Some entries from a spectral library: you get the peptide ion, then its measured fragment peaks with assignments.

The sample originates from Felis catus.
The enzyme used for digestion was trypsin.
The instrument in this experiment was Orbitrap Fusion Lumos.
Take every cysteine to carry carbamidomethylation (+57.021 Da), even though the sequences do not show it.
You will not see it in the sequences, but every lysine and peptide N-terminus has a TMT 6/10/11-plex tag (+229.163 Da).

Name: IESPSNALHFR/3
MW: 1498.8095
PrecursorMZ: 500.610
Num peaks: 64
101.071 85
110.071 361 imm H
120.081 527 imm F
173.128 619
175.119 236 y1
178.237 223
201.123 226
219.149 89
230.127 200 y3++
230.170 922 tag ion
233.165 133
247.144 78
285.135 84 internal-HF
288.134 146
305.698 118
313.242 102
315.260 112 a1
322.187 225 y2
343.254 119 b1
376.276 638
393.232 118
456.340 99
457.250 82
459.247 562 y3
463.307 186
464.752 155
468.277 97
469.250 84
472.297 374 b2
472.352 80
473.329 420
489.360 118
490.320 184
494.936 108 parent-NH3+++
506.318 144
531.334 84 a3
541.319 233 b3-H2O
542.334 80
555.411 107
559.329 999 b3
560.360 86
561.362 120
572.330 342 y4
574.299 80
577.835 102
600.344 80
609.309 125
610.310 129
613.375 129
628.382 105
643.368 301 y5
649.880 148
723.467 85
725.403 195 b5-H2O
729.429 88
739.380 80
743.414 225 b5
754.456 92
757.410 264 y6
842.519 102
844.441 175 y7
857.458 176 b6
910.475 84 b7-H2O
928.502 120 b7
P(correct): 0.99

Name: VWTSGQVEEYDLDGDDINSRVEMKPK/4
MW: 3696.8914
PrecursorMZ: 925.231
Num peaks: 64
102.055 57 imm E
136.075 184 imm Y
178.237 143
186.087 87 internal-GQ
229.117 54 internal-VE
230.170 339 tag ion
273.120 54 internal-SGQ
301.243 89 a1
329.239 239 b1
334.192 90
358.161 67 internal-VEE
371.710 91
389.229 87
473.329 308 y2
481.317 87 y4++
494.276 90
515.318 144 b2
554.005 257 y10+++
592.347 242 y11+++
616.365 246 b3
649.696 199 y13+++
650.031 372 y13+++ M+1
703.398 330 b4
725.734 126 y15+++
760.420 242 b5
765.446 72 y9-NH3++
773.963 72 y9++
774.461 79 y9++ M+1
777.446 104
818.431 68 y17+++
818.765 165 y17+++ M+1
830.503 386 y10++
860.484 124 a6
861.776 55
879.502 61 y11-NH3++
888.016 250 y11++
888.481 999 b6
892.785 54
894.972 79
904.458 67 y19+++
909.456 74
920.978 135 parent-NH3++++
921.225 72 parent-NH3++++ M+1
959.550 74 a7
961.630 60 y4
974.039 557 y13++
987.546 295 b7
1010.040 67
1023.045 85 y14-NH3++
1031.552 464 y14++
1088.095 376 y15++
1116.587 182 b8
1145.608 335 y16++
1174.927 63
1180.929 231
1218.645 85
1227.141 198 y17++
1227.642 384 y17++ M+1
1245.629 187 b9
1283.155 130 y18-NH3++
1291.654 85 y18++
1292.161 219 y18++ M+1
1347.684 72
1356.681 271
P(correct): 0.99